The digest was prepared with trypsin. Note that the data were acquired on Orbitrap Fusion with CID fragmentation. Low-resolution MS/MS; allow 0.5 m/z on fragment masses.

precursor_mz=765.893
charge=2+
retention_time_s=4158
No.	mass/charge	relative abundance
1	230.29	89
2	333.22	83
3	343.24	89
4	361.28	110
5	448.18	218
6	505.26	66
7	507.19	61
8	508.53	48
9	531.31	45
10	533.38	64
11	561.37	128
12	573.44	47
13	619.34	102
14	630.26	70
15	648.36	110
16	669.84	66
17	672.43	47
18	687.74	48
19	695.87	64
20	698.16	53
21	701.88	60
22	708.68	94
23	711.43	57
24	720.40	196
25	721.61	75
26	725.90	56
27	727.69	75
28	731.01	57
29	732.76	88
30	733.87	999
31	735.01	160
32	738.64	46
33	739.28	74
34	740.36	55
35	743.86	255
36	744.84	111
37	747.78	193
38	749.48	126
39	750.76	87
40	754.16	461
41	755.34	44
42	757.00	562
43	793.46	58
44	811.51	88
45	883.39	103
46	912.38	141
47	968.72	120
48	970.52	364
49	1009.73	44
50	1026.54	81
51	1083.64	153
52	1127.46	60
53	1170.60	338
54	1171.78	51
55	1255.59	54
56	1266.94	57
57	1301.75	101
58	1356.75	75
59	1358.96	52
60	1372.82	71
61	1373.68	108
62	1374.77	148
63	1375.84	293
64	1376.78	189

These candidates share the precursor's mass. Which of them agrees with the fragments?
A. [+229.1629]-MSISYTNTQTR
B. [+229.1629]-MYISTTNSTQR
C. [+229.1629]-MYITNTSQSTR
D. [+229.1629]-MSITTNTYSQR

Answer: A

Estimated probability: 99%
Fragment annotation: 333.22 is a1, 361.28 is b1, 448.18 is b2, 505.26 is y4, 533.38 is a3, 561.37 is b3, 619.34 is y5, 630.26 is b4-H2O, 648.36 is b4, 720.40 is y6, 757.00 is p-H2O^2, 793.46 is b5-H2O, 811.51 is b5, 883.39 is y7, 912.38 is b6, 970.52 is y8, 1026.54 is b7, 1083.64 is y9, 1127.46 is b8, 1170.60 is y10, 1171.78 is y10 13C, 1255.59 is b9, 1356.75 is b10